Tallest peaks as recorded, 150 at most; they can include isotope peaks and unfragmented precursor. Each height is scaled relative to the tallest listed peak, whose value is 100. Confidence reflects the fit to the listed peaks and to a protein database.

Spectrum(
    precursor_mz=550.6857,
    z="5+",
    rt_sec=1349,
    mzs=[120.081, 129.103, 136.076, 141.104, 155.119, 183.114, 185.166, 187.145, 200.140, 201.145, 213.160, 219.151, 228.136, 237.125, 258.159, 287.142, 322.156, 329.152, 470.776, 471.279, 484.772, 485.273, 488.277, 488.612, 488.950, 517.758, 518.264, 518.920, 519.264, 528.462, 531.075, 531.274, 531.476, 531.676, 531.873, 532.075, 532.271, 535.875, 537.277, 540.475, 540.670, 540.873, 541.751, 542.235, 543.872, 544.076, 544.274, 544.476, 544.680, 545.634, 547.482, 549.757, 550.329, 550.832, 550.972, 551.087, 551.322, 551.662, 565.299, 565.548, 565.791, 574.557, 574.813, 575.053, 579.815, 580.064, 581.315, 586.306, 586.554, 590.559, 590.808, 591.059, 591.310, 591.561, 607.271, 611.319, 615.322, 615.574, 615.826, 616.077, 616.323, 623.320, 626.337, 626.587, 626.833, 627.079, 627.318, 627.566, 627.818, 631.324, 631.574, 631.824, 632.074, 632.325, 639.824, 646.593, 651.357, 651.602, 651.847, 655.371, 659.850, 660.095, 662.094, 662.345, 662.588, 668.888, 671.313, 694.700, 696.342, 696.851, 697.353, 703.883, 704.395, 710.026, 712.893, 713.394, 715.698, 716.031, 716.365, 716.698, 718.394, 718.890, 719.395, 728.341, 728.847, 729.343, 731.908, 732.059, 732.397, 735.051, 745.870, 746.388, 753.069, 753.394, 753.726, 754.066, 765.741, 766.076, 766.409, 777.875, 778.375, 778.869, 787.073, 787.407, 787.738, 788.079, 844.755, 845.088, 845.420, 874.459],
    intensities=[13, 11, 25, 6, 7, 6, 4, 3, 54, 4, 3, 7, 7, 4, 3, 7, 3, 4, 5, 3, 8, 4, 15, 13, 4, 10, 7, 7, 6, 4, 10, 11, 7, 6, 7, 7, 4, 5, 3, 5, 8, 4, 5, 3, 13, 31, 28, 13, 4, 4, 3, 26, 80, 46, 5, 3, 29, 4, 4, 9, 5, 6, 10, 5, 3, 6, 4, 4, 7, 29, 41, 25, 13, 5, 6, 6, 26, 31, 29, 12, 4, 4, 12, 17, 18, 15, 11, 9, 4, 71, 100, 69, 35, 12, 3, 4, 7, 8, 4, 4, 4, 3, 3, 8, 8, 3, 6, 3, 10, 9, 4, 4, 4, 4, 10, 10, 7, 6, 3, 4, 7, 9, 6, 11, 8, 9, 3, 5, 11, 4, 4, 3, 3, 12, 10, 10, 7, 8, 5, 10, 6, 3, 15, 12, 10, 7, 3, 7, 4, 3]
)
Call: NIYTILRSPHVNKDSREQFEM[Oxidation]R (confidence 90%)
Modifications: oxidation on M21 | Precursor mass error: +5.6 ppm | Explained intensity: 17% | Bonds covered: 9 of 21 | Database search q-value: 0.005 | Measured neutral mass: 2748.392 Da | Residues whose order the peaks leave open: N1-I2, L6-H10, D14-E20, M21-R22
Fragment matches:
322.156: y2
607.271: y9(2+)
671.313: y10(2+)
728.341: y11(2+)
777.875: y12(2+)
518.920: y12(3+)
715.698: y17(3+)
753.394: y18(3+)
787.073: y19(3+)
228.136: b2
258.159: y2-CH4SO
696.342: y11-CH4SO(2+)
200.140: a2
120.081: immonium F
136.076: immonium Y
201.145: a2 iso1
716.031: y17(3+) iso1
716.365: y17(3+) iso2
716.698: y17(3+) iso3
728.847: y11(2+) iso1
729.343: y11(2+) iso2
753.726: y18(3+) iso1
754.066: y18(3+) iso2
778.375: y12(2+) iso1
787.407: y19(3+) iso1
787.738: y19(3+) iso2
788.079: y19(3+) iso3

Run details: The biological source of the sample is Acididesulfobacillus acetoxydans. Sample conditions: strain: DSM 29876; material: cells; medium: anoxic basal medium with glycerol and yeast extract; time: mid-exponential phase; treatment: sulfate as electron acceptor (20 mM sulfate). Protease: trypsin. Acquisition details: instrument Orbitrap Exploris 480, fragmentation HCD.